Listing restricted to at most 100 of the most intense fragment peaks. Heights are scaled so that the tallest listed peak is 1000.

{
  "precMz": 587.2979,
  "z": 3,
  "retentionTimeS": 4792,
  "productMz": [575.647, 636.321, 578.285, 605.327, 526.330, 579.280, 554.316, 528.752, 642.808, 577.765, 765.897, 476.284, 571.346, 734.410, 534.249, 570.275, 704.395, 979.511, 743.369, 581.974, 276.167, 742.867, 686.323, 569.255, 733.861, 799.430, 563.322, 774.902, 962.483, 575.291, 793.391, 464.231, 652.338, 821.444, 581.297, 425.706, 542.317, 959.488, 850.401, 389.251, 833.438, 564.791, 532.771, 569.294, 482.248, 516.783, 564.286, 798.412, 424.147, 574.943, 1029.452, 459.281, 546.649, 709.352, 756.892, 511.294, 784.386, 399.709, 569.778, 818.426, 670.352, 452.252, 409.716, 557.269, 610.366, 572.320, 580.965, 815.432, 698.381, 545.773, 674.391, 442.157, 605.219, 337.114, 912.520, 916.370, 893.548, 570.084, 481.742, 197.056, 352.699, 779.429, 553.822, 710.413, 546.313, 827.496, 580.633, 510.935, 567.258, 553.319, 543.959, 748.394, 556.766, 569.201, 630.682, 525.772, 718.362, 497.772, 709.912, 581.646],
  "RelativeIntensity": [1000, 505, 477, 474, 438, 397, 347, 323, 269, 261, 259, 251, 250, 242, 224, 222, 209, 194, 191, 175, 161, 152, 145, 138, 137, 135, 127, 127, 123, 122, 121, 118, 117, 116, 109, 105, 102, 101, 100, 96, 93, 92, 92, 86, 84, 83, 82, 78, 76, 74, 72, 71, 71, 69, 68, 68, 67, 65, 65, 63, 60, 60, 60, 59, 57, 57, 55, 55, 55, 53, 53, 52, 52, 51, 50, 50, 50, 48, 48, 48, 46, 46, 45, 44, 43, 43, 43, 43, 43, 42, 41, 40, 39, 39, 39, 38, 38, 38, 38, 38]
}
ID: EREAALQEEVESLTR, firm, 99%
Mods: none
Molecular formula: C72H122N22O29
Precursor mass error: -1.7 ppm
Matched intensity: 33%
Bonds covered: 10 of 14
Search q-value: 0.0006
Taxon: Mus musculus
Observed mass: 1758.872 Da
Order taken from the database: E1-A5
Labelled peaks: 276.17 = y2 | 389.25 = y3 | 476.28 = y4 | 605.33 = y5 | 704.40 = y6 | 352.70 = y6^2 | 833.44 = y7 | 962.48 = y8 | 481.74 = y8^2 | 545.77 = y9^2 | 557.27 = b5 | 670.35 = b6 | 798.41 = b7 | 399.71 = b7^2 | 464.23 = b8^2 | 528.75 = b9^2 | 578.29 = b10^2 | 642.81 = b11^2 | 686.32 = b12^2 | 742.87 = b13^2 | 793.39 = b14^2 | 815.43 = y7-H2O | 652.34 = b6-H2O | 569.78 = b10-NH3^2 | 733.86 = b13-H2O^2 | 784.39 = b14-H2O^2 | 581.30 = precursor-H2O^3 | 743.37 = b13^2 M+1

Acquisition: Source organism: Mus musculus. Conditions of this sample: strain: mouse embryonic stem cells; material: nuclear extract; treatment: DSSO cross-linking; extract: anti-ARID1A immunoprecipitation, high-pH reversed-phase fractionated. Proteolysis: trypsin. Instrument = Orbitrap Fusion Lumos; fragmentation = CID.